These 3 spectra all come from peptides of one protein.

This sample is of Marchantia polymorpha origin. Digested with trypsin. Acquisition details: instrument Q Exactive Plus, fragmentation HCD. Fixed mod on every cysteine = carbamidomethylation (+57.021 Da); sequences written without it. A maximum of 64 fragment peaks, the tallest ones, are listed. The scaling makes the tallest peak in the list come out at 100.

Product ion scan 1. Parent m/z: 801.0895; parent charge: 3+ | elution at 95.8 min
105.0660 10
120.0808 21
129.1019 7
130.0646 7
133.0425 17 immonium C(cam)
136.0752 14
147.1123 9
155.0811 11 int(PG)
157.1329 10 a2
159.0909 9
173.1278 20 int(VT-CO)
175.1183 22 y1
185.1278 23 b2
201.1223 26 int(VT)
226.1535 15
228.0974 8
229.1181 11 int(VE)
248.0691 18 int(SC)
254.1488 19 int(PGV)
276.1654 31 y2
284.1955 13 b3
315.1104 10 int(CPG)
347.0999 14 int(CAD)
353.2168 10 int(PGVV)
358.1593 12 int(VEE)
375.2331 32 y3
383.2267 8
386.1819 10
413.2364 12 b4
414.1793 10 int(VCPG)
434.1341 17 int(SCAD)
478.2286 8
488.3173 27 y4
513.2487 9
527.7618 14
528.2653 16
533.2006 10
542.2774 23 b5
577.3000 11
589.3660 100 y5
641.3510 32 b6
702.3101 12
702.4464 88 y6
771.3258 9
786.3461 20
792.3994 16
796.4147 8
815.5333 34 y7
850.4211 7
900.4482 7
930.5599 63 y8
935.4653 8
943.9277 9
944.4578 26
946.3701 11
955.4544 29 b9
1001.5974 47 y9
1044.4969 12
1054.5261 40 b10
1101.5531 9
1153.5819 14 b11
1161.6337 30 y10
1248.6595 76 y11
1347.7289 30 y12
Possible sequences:
1. LAVEEVCPGVVSCADLITLVTR (confidence 99%)

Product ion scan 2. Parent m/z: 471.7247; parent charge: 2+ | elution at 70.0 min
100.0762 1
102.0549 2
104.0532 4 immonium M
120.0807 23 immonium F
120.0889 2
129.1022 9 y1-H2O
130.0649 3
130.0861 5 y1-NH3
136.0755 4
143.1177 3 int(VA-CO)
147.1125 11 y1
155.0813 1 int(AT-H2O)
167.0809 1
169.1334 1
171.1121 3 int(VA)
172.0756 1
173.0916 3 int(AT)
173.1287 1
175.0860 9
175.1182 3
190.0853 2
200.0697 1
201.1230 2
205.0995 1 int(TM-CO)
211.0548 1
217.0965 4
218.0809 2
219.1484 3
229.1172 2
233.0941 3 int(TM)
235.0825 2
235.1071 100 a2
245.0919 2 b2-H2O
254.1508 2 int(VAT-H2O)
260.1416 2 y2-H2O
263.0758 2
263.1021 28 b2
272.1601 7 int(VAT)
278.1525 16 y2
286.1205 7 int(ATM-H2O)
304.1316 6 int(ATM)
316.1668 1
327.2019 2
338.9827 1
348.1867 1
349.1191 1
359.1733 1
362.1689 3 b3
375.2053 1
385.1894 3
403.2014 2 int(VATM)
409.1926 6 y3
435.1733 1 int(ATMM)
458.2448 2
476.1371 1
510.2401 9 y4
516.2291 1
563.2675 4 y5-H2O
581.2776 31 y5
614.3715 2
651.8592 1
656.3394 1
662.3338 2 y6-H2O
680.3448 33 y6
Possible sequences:
1. DFVATMMK (confidence 99%)

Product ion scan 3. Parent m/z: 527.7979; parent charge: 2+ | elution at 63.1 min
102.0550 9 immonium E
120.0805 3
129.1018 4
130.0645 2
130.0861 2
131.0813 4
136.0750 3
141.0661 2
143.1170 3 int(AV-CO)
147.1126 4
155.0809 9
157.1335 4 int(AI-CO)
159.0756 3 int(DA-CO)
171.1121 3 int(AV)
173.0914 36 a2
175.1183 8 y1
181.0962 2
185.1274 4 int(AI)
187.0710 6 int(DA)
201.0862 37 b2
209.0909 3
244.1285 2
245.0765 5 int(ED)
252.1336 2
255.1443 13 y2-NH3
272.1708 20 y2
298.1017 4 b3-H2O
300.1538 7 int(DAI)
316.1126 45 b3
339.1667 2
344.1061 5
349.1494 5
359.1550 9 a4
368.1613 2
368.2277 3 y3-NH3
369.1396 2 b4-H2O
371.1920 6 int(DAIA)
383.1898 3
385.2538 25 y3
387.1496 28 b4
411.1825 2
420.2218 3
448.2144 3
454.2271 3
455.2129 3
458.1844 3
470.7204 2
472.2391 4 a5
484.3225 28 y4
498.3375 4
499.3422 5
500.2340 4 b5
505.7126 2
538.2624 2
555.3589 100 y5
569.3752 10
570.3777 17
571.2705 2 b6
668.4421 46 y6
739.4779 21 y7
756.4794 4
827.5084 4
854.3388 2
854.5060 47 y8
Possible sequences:
1. AEDAIAVLPR (confidence 99%)

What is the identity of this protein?
Peroxidase (AXG93_1487s1270, A0A176WPM3).

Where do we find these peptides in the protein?
LAVEEVCPGVVSCADLITLVTR (114-135), AEDAIAVLPR (160-169), DFVATMMK (301-308).

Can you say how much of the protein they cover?
They cover 40 of 332 residues (12%).